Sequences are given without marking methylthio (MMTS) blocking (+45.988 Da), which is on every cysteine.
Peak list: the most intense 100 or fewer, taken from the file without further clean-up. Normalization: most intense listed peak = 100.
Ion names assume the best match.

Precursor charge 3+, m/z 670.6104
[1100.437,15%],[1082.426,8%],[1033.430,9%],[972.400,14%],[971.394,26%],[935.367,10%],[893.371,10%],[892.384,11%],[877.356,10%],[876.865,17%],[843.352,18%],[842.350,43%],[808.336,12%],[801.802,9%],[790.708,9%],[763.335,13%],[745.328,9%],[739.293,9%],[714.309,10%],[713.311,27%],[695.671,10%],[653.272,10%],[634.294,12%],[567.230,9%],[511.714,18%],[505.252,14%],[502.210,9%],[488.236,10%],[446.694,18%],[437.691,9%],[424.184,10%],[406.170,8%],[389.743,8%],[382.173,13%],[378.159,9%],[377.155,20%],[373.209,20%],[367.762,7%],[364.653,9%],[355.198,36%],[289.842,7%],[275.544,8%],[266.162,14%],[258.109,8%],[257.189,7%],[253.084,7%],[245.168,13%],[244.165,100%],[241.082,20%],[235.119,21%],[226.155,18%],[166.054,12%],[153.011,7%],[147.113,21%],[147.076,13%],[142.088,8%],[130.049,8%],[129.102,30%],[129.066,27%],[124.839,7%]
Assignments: 147.11 = y1 +K, 244.17 = y2 +P, 373.21 = y3 +E, 488.24 = y4 +D, 713.31 = y7 +N(-nh3)GA, 842.35 = y8 +E, 971.39 = y9 +E, 1100.44 = y10 +E, 808.34 = y14^2+, 876.87 = y15^2+ +H, 258.11 = b2 +EQ, 129.10 = y1-18, 226.16 = y2-18, 355.20 = y3-18, 1082.43 = y10-18, 241.08 = b2-17, 377.16 = b3-18, 505.25 = b4-18, 634.29 = b5-18, 763.34 = b6-18, 382.17 = b6-18^2+, 892.38 = b7-18, 893.37 = b7-17, 446.69 = b7-18^2+, 511.71 = b8-17^2+, 129.07 = GA internal, 266.16 = HK internal, 245.17 = y2 M+1, 378.16 = b3-18 M+1, 714.31 = y7 M+1, 843.35 = y8 M+1, 972.40 = y9 M+1
Interpretation: EQHKEEEEEEN(-nh3)GADEPK
Probability: 70%
Not ruled out: anything else 30%
Neutral mass: 2008.809 Da

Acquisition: Sample origin: Marchantia polymorpha. Protease for the digest: trypsin. Precursors were fragmented using HCD; instrument: Orbitrap Exploris 480.